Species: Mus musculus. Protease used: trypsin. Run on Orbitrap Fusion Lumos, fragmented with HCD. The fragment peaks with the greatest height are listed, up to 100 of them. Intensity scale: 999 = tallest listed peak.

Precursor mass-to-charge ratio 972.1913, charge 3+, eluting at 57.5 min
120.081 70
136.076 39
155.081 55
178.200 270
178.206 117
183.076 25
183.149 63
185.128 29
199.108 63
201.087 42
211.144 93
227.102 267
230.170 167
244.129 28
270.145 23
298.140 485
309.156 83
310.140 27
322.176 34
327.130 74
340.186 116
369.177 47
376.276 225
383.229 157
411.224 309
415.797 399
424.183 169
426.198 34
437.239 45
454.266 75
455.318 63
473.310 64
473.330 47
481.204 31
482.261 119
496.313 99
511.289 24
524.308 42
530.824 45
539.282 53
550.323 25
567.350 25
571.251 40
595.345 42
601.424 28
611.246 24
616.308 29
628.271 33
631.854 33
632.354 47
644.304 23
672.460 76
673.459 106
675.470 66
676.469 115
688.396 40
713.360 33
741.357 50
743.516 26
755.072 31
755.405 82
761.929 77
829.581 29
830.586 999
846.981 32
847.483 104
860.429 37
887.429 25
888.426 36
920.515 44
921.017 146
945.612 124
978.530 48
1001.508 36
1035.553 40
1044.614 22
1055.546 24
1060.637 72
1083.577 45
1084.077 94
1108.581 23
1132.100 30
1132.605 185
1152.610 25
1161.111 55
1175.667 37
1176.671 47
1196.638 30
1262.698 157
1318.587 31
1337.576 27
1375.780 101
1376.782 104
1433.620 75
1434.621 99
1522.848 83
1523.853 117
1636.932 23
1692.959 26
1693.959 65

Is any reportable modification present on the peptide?
Yes, modified as follows: a TMT 6/10/11-plex tag on K22 and a TMT 6/10/11-plex tag on K23.

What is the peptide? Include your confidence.
IPEALAGPPNDFGLFLSDDDPK(+229.16)K(+229.16)
Est. probability: 99%

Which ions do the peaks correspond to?
120.081,Imm-F
183.149,a(2)
211.144,b(2)
230.170,intact tag
298.140,internal PEA
309.156,internal PPN
322.176,b(3)-H2O
327.130,internal PND
340.186,b(3)
376.276,y(1)
383.229,a(4)
411.224,b(4)
415.797,y(3)++
424.183,internal PPND
473.310,y(4)++
482.261,internal PEALA
496.313,a(5)
524.308,b(5)
530.824,y(5)++
539.282,internal PEALAG
567.350,a(6)
571.251,internal PPNDF
595.345,b(6)
628.271,internal PPNDFG
631.854,y(7)++
632.354,y(7)++ iso1
644.304,internal PNDFGL
688.396,y(8)++
761.929,y(9)++
830.586,y(3)
846.981,y(11)++
920.515,y(12)++
945.612,y(4)
1060.637,y(5)
1083.577,y(15)++
1084.077,y(15)++ iso1
1132.100,y(16)++
1175.667,y(6)
1176.671,y(6) iso1
1262.698,y(7)
1375.780,y(8)
1376.782,y(8) iso1
1522.848,y(9)
1523.853,y(9) iso1
1692.959,y(11)

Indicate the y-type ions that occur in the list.
y1, y3, y4, y5, y6, y7, y8, y9, y11, y12, y15 and y16.